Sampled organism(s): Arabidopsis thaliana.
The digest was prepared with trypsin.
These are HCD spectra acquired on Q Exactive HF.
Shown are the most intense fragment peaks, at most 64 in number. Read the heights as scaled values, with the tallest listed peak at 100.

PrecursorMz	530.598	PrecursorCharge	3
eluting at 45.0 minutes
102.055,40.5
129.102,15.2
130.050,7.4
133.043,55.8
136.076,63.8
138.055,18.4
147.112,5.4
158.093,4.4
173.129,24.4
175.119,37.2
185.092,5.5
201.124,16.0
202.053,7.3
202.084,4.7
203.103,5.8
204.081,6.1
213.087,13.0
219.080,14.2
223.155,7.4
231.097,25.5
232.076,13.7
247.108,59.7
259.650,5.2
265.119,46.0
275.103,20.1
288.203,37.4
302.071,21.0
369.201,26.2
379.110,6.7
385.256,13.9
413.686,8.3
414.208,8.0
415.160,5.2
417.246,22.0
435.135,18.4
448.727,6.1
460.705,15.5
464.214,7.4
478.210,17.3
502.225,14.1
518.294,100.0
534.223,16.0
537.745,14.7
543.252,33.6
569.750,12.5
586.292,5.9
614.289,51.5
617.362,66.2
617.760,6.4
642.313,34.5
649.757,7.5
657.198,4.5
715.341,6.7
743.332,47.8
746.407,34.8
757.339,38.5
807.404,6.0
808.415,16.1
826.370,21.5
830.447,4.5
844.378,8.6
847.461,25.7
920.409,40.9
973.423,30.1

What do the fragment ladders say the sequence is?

The 3+ precursor at m/z 530.598 corresponds to a neutral mass of 1588.772 Da.

y ladder as read from the C-terminus, with water plus a proton (19.018) as the base:
y1 175.119: +156.101 = R
y2 288.203: +113.084 = L/I
y3 417.246: +129.043 = E
y4 518.294: +101.048 = T
y5 617.362: +99.068 = V
y6 746.407: +129.045 = E
y7 847.461: +101.054 = T
MH+ - last y ion: 742.32 = unidentified residues

The b-ion series, read from the N-terminus, with a start of 1.007 (one proton):
b? 414.208: +413.201 = unidentified residues
b? 543.252: +129.044 = E
b? 614.289: +71.037 = A
b? 743.332: +129.043 = E
b? 844.378: +101.046 = T
b? 973.423: +129.045 = E

That gives <gap 413.201>EAETEVTELR; these steps do not settle the rest. L stands for leucine or isoleucine, which have the same mass.

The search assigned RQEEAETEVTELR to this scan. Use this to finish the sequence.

RQE weighs 413.202, for the gap of 413.201.
Peptide mass: 1588.769 Da (calculated).

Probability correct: 99%
Ions assigned: E immonium 102.055; y1-NH3 158.093; int(VT-CO) 173.129; y1 175.119; int(VT) 201.124; int(ET-CO) 203.103; int(ET-H2O) 213.087; int(ET) 231.097; y4^2+ 259.650; y2 288.203; b7-H2O^2+ 413.686; b3 414.208; y3 417.246; b8-H2O^2+ 478.210; y4 518.294; b4 543.252; a5 586.292; b5 614.289; y5 617.362; a6 715.341; b6 743.332; y6 746.407; b7-H2O 826.370; b7 844.378; y7 847.461; b8 973.423
Probable co-eluting peptide: EYC(+57.02)AM(+15.99)YDIC(+57.02)GHR [z=3] - y3 369.201; y5 642.313; y6 757.339; y7 920.409